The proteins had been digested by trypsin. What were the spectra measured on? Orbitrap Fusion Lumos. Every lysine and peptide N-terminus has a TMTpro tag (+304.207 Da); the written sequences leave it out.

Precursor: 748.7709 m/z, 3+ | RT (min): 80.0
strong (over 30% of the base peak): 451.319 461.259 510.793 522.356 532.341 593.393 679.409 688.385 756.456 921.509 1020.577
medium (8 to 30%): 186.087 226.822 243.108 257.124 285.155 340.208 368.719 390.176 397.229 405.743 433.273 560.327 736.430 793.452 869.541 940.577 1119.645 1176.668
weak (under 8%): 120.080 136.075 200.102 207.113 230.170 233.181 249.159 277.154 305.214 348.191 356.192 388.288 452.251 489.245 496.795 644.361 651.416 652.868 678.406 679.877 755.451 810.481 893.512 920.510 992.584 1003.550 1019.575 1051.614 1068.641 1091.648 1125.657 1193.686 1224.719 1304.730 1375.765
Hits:
1. QVFGGQVVGQALYAAK, 0.99
Formula: C91[13C]14H168N22[15N]4O27 | Monoisotopic mass: 2243.2923 Da | Mass error: -0.7 ppm | Backbone bonds with an ion: 15 of 15 | Precursor neutral mass: 2243.291 Da | Residues the ladder does not order: none
Labelled peaks: 921.509: b6 | 593.393: y3 | 522.356: y2 | 756.456: y4 | 1020.577: b7 | 451.319: y1 | 679.409: b3 | 532.341: b2 | 1119.645: b8 | 869.541: y5 | 736.430: b4 | 433.273: b1 | 186.087: internal-GQ | 243.108: internal-GGQ | 257.124: internal-GQA | 793.452: b5 | 285.155: internal-GQV | 1176.668: b9 | 940.577: y6 | 390.176: internal-FGGQ | 893.512: a6 | 136.075: immonium Y | 356.192: internal-VGQA | 1125.657: y8 | 992.584: a7 | 305.214: whole tag | 120.080: immonium F | 200.102: internal-QA | 348.191: internal-ALY | 249.159: internal-LY-CO | 1304.730: b10 | 651.416: a3 | 1375.765: b11 | 1003.550: b7-NH3 | 277.154: internal-LY | 1068.641: y7 | 1091.648: a8 | 1224.719: y9 | 1051.614: y7-NH3